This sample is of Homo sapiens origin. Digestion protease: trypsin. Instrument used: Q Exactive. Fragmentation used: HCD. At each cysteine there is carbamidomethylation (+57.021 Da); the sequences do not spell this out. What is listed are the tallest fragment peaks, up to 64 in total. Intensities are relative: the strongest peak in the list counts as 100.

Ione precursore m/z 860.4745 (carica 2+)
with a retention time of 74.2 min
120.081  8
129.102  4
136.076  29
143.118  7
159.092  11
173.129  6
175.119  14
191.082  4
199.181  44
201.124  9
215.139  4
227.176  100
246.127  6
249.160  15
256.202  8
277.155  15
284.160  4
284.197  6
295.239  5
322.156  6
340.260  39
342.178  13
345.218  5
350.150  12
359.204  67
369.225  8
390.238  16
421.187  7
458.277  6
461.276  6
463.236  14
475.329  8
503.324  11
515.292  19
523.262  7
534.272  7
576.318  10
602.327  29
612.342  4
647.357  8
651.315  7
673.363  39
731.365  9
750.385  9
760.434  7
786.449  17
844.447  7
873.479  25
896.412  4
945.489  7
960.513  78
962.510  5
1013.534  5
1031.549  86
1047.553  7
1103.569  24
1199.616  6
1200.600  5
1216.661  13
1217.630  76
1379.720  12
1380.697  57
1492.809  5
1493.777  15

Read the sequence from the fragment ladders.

Taking the precursor at m/z 860.4745 with its charge of 2+, we get a neutral mass of 1718.934 Da.

y ladder, starting at 19.018 for water plus a proton, read from the C-terminus:
y1 175.119: +156.101 = R
y3 359.204: +184.085 = a gap that fits P + S (order open)
y4 458.277: +99.073 = V
y5 515.292: +57.015 = G
y6 602.327: +87.035 = S
y7 731.365: +129.038 = E
y8 844.447: +113.082 = L/I
y? 1217.630: +373.183 = a stretch of undetermined residues
y? 1380.697: +163.067 = Y
y? 1493.777: +113.080 = L/I
Last y ion to MH+: 226.16 = tentatively L/I + L/I

b ladder (N-terminus first), start = proton (1.007):
b2 227.176: +226.169 = tentatively L/I + L/I
b3 340.260: +113.084 = L/I
b4 503.324: +163.064 = Y

These singly charged ions give only part of the sequence: <226.169>LY<373.183>LESGV<184.085>R. Leu and Ile weigh the same, so both are written L.

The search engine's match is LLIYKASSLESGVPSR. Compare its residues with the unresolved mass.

The gap of 226.169 is LL, calculated 226.168.
The gap of 373.183 is KASS, calculated 373.196.
The gap of 184.085 is PS, calculated 184.085.
Calculated mass 1718.957 Da; observed 1718.934 Da.

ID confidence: 90%
Marked peaks: y1 at 175.119; y3 at 359.204; y4 at 458.277; y5 at 515.292; y6 at 602.327; y7 at 731.365; y8 at 844.447; y12 at 1217.630; y13 at 1380.697; y14 at 1493.777; b2 at 227.176; b3 at 340.260; b4 at 503.324; y3-NH3 at 342.178; a2 at 199.181; a4 at 475.329; internal SL-CO at 173.129; internal SL at 201.124; internal IY-CO at 249.160; internal IY at 277.155; internal VPS at 284.160; internal LIY at 390.238; imm Y at 136.076